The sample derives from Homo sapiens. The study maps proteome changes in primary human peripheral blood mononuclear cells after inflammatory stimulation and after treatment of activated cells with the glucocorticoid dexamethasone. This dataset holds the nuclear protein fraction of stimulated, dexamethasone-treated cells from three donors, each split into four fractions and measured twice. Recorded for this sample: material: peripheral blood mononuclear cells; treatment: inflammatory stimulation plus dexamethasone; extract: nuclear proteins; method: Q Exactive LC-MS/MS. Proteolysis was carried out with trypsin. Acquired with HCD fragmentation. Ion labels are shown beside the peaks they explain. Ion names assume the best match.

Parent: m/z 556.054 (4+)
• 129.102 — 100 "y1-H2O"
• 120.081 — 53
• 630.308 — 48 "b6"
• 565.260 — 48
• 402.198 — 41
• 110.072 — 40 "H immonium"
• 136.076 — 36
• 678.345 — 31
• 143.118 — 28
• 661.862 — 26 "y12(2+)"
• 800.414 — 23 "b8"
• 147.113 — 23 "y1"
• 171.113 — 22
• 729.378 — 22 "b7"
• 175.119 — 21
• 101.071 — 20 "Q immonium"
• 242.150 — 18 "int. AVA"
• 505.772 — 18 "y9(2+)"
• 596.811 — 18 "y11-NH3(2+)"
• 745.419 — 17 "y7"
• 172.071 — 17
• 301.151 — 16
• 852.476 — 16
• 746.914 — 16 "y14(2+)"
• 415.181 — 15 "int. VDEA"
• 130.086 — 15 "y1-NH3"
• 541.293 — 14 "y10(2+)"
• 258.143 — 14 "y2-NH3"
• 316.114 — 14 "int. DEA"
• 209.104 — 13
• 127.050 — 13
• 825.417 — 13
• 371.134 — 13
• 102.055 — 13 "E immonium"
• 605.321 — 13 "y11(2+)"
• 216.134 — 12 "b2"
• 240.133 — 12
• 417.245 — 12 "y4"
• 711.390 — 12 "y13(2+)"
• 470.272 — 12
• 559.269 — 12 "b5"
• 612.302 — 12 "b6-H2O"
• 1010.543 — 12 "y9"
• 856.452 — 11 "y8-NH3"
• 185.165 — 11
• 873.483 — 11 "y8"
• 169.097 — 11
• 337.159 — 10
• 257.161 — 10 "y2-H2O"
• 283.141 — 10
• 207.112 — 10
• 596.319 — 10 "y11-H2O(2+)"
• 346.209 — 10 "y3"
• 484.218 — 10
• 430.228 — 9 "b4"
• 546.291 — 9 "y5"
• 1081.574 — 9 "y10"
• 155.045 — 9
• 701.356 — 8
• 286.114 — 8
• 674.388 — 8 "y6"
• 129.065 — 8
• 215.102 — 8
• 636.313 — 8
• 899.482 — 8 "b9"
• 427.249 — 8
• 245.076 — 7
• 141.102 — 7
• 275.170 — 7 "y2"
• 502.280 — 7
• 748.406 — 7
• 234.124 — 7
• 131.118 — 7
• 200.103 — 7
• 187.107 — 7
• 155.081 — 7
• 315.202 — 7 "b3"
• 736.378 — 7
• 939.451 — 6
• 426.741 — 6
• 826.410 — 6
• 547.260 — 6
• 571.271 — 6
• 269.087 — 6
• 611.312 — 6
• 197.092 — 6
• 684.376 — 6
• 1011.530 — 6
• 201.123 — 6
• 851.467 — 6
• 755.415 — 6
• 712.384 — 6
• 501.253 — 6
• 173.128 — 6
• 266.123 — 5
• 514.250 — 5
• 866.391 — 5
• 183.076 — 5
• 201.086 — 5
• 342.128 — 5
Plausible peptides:
  SKVDEAVAVLQAHQAKEAAQK, 0.99
Theoretical neutral mass: 2220.1862 Da | Intensity explained: 48% | Measured neutral mass: 2220.187 Da | Order taken from the database: S1-K2